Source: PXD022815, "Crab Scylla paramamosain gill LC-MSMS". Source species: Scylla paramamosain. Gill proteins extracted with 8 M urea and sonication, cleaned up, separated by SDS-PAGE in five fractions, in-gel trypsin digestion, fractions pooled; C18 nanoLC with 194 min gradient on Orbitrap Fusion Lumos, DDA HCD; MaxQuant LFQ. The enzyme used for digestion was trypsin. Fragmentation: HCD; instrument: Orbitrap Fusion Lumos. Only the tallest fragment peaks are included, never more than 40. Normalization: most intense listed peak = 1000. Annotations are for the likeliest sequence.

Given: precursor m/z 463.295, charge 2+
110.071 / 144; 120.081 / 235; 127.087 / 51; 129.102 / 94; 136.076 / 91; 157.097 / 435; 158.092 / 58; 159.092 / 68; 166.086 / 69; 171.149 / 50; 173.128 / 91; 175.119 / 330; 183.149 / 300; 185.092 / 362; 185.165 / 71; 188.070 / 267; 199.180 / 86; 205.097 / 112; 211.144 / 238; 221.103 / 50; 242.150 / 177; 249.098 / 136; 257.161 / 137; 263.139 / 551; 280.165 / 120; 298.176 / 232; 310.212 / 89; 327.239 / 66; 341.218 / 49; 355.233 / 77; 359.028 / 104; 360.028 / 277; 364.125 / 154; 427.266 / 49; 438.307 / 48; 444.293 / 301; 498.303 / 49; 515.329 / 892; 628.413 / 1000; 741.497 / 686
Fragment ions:
mz,ion
175.119,y(1)
444.293,y(4)
515.329,y(5)
628.413,y(6)
741.497,y(7)
185.092,b(2)
298.176,b(3)
158.092,y(1)-NH3
257.161,y(2)-NH3
427.266,y(4)-NH3
498.303,y(5)-NH3
280.165,b(3)-H2O
157.097,a(2)
183.149,int(PL-CO)
211.144,int(PL)
242.150,int(LAG)
341.218,int(AGLV)
355.233,int(LLAG)
Candidate: SPLLAGLVR 0.99
Formula: C42H76N12O11 | Monoisotopic mass: 924.5757 Da | Backbone bonds with an ion: 5 of 8 | Protein: FAS1 domain-containing protein (O3P69_007594, A0AAW0V1C4) | Location: 683-691 | Organism: Scylla paramamosain | Precursor neutral mass: 924.575 Da | Residues the ladder does not order: S1-P2, G6-V8